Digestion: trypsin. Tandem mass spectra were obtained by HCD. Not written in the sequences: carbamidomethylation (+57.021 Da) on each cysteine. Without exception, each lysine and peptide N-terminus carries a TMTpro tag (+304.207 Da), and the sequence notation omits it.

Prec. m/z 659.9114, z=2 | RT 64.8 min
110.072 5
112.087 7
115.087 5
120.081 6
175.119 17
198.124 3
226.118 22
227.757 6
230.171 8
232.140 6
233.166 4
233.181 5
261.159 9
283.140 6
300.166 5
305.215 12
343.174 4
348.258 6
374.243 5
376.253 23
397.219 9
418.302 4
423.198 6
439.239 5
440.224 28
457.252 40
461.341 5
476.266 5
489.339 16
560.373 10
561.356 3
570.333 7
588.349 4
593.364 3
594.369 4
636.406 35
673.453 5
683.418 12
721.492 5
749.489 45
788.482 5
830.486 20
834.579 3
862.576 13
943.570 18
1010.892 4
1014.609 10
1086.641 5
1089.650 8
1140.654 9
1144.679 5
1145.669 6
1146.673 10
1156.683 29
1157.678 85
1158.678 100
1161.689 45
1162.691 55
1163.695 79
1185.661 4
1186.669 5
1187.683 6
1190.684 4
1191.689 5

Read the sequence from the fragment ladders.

From precursor m/z 659.9114 and charge 2+, the neutral mass comes to 1317.808 Da.

y ions read from the C-terminal end; the starting point is water plus a proton (19.018):
y1 175.119: +156.101 = R
y2 232.140: +57.021 = G
y4 457.252: +225.112 = a gap that may be P + Q (this step gives no order)
y5 570.333: +113.081 = L/I
y6 683.418: +113.085 = L/I
y7 830.486: +147.068 = F
y8 943.570: +113.084 = L/I
Intact peptide (MH+) less the final y ion: 375.25 = A with the terminal +304.21

b series, read from the N-terminus, starting from a proton (1.007):
b1 376.253: +375.246 = A with the terminal +304.21
b2 489.339: +113.086 = L/I
b3 636.406: +147.067 = F
b4 749.489: +113.083 = L/I
b5 862.576: +113.087 = L/I

That gives ALFLL<gap 225.112>GR; these steps do not settle the rest. Each L may be isoleucine.

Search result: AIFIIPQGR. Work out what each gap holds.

PQ accounts for the 225.112 gap (calc. 225.111).
Peptide mass: 1317.809 Da (calculated).

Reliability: secure, 99%
Annotated peaks: 112.087 [immonium R-NH3] | 120.081 [immonium F] | 175.119 [y1] | 232.140 [y2] | 283.140 [internal PQG] | 305.215 [intact tag] | 343.174 [y3-NH3] | 348.258 [a1] | 374.243 [internal IFI] | 376.253 [b1] | 439.239 [y4-H2O] | 440.224 [y4-NH3] | 457.252 [y4] | 461.341 [a2] | 489.339 [b2] | 570.333 [y5] | 636.406 [b3] | 683.418 [y6] | 721.492 [a4] | 749.489 [b4] | 830.486 [y7] | 834.579 [a5] | 862.576 [b5] | 943.570 [y8]